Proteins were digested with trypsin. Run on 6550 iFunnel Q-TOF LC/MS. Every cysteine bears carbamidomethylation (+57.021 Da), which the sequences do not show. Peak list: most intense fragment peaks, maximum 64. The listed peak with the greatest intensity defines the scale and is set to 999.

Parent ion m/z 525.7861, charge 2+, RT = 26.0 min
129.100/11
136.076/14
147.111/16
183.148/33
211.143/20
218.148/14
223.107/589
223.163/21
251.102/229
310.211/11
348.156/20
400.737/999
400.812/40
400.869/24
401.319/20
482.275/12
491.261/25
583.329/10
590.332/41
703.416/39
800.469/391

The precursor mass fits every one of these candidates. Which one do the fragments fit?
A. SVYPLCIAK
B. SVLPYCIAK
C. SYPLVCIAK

Answer: C
Per candidate, the matched b and y ions number 4 for A, 4 for B and 10 for C.

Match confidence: 0.99
Peak identities: y1-H2O at 129.100, imm(Y) at 136.076, y1 at 147.111, int PL-CO at 183.148, int PL at 211.143, y2 at 218.148, a2 at 223.107, b2 at 251.102, int PLV at 310.211, b3 at 348.156, y7++ at 400.737, y8++ at 482.275, y4 at 491.261, int PLVCI at 583.329, y5 at 590.332, y6 at 703.416, y7 at 800.469